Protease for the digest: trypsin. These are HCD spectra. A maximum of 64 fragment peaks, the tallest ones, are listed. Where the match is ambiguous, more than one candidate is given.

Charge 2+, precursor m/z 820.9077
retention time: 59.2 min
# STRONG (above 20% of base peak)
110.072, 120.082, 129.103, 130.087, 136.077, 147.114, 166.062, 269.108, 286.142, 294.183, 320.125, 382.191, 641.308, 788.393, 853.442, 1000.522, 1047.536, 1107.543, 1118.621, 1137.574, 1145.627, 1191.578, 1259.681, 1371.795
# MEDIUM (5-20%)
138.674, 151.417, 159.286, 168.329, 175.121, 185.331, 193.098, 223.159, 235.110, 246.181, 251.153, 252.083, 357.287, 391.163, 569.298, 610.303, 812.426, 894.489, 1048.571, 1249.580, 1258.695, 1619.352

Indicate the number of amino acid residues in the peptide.
15 amino acid residues.

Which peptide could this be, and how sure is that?
DFGALHFTGSTNVFK
Est. probability: 99%

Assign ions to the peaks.
129.103 -> y1-H2O, 147.114 -> y1, 120.082 -> imm. F, 110.072 -> imm. H, 1000.522 -> y9, 130.087 -> y1-NH3, 294.183 -> y2, 853.442 -> y8, 320.125 -> b3, 641.308 -> b6, 1137.574 -> y10, 235.110 -> a2, 391.163 -> b4

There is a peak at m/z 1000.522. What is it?
Assignment for m/z 1000.522: y9, i.e. the last 9 residues (FTGSTNVFK), charge 1+.